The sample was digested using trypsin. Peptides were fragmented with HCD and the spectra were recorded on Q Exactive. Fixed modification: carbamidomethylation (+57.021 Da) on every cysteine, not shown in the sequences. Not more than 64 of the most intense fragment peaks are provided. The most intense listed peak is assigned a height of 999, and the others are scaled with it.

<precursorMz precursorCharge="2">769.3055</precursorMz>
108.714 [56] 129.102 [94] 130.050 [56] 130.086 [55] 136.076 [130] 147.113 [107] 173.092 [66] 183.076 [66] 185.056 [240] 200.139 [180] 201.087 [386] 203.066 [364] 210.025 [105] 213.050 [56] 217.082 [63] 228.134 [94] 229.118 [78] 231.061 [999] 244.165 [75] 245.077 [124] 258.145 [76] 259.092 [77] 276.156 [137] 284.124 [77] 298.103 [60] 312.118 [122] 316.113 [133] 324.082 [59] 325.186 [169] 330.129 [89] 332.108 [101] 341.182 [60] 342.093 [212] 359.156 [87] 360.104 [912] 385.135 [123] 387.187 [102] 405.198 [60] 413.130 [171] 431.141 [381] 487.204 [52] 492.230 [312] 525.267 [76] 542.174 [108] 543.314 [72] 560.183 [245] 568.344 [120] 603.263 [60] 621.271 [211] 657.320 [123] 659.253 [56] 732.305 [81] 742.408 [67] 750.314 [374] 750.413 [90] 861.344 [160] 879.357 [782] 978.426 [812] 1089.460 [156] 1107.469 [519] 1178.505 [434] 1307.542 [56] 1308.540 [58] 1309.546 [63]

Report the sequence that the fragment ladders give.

The precursor ion (m/z 769.3055, charge 2+) has a neutral mass of 1536.596 Da.

Starting from water plus a proton (19.018), the y series reads from the C-terminus:
y1 147.113: +128.095 = K
y2 276.156: +129.043 = E
y3 405.198: +129.042 = E
y4 492.230: +87.032 = S
y5 621.271: +129.041 = E
y6 750.314: +129.043 = E
y7 879.357: +129.043 = E
y8 978.426: +99.069 = V
y9 1107.469: +129.043 = E
y10 1178.505: +71.036 = A
y11 1307.542: +129.037 = E
Remaining mass between the last y ion and MH+: 230.06 = possibly D + D

We read the b series from the N-terminus, starting from a proton (1.007):
b2 231.061: +230.054 = possibly D + D
b3 360.104: +129.043 = E
b4 431.141: +71.037 = A
b5 560.183: +129.042 = E
b6 659.253: +99.070 = V

That gives <230.054>EAEVEEESEEK; these steps do not settle the rest.

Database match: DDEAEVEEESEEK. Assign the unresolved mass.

DD accounts for the 230.054 gap (calc. 230.054).
Its calculated mass is 1536.595 Da, and the precursor gives 1536.596.

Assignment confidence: near certain
Fragment annotation:
  129.102 y1-H2O
  130.086 y1-NH3
  147.113 y1
  173.092 int EA-CO
  183.076 int EA-H2O
  201.087 int EA
  203.066 a2
  213.050 b2-H2O
  217.082 int ES
  229.118 int EV
  231.061 b2
  245.077 int DE
  258.145 y2-H2O
  259.092 int EE
  276.156 y2
  298.103 int DEA-H2O
  312.118 int EAE-H2O
  316.113 int DEA
  330.129 int EAE
  332.108 a3
  342.093 b3-H2O
  360.104 b3
  387.187 y3-H2O
  405.198 y3
  413.130 b4-H2O
  431.141 b4
  487.204 int EVEE
  492.230 y4
  542.174 b5-H2O
  560.183 b5
  603.263 y5-H2O
  621.271 y5
  659.253 b6
  732.305 y6-H2O
  750.314 y6
  861.344 y7-H2O
  879.357 y7
  978.426 y8
  1089.460 y9-H2O
  1107.469 y9
  1178.505 y10
  1307.542 y11
  1308.540 y11 13C
  1309.546 y11 13C2